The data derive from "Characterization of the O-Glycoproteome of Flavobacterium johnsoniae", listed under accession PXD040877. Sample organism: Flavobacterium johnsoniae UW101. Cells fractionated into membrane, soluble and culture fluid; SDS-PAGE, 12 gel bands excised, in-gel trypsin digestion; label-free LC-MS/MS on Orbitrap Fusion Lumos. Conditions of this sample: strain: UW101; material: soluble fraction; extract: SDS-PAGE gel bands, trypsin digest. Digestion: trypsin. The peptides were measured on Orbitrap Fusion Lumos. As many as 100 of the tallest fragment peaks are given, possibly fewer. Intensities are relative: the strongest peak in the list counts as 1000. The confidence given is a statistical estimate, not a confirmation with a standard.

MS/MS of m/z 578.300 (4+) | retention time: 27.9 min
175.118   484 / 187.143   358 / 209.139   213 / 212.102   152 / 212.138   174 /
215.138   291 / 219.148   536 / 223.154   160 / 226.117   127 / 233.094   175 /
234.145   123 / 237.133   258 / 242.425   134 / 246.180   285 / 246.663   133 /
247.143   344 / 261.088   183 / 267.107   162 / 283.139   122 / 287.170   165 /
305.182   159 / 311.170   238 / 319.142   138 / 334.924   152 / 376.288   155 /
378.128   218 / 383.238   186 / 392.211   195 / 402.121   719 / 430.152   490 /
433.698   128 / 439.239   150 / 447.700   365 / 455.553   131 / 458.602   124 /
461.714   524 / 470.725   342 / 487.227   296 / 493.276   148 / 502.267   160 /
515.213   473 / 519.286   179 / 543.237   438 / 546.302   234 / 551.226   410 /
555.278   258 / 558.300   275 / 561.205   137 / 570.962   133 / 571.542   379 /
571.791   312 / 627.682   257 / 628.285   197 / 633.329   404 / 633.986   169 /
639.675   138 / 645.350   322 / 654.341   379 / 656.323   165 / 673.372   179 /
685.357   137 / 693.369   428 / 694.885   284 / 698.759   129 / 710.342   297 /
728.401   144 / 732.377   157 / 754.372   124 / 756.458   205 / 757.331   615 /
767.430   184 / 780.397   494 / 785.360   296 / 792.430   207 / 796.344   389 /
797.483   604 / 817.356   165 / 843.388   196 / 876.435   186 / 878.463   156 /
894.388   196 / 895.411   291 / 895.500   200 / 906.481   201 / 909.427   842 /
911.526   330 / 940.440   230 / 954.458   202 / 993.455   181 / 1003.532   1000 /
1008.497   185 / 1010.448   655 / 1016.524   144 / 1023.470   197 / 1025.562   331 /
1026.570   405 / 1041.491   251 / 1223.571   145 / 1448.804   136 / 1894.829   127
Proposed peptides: no reliable match
Observed mass: 2309.171 Da